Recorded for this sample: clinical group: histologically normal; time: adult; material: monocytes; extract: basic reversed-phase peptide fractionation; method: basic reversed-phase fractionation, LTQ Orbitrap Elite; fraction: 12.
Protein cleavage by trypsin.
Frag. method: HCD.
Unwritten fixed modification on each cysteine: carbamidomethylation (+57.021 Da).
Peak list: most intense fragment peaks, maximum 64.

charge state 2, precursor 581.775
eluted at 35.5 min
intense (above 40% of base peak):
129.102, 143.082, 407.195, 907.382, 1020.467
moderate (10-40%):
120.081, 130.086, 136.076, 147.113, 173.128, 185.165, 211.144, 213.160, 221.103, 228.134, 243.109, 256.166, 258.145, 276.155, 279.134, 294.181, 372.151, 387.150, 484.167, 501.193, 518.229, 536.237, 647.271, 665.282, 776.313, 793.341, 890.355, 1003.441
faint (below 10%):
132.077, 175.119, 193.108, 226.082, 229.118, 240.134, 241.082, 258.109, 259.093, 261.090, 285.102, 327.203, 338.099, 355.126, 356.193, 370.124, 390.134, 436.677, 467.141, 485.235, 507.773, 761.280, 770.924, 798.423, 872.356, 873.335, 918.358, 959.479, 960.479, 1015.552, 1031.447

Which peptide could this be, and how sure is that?
[+43.0058]-VLNQEEMEK
Reliability: 99%

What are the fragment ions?
- y1, 147.113
- y2, 276.155
- y3, 407.195
- y4, 536.237
- y5, 665.282
- y6, 793.341
- y7, 907.382
- y8, 1020.467
- b1, 143.082
- b2, 256.166
- y1-H2O, 129.102
- y1-NH3, 130.086
- y2-H2O, 258.145
- y4-H2O, 518.229
- y5-H2O, 647.271
- y6-NH3, 776.313
- y7-NH3, 890.355
- y8-NH3, 1003.441
- internal LN, 228.134
- internal EE-H2O, 241.082
- internal NQ, 243.109
- internal QE, 258.109
- internal EE, 259.093
- internal EM, 261.090
- internal LNQ, 356.193
- internal NQE, 372.151
- internal QEE, 387.150
- internal EEM, 390.134
- internal LNQE, 485.235
- internal NQEE, 501.193

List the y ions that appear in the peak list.
y1, y2, y3, y4, y5, y6, y7 and y8.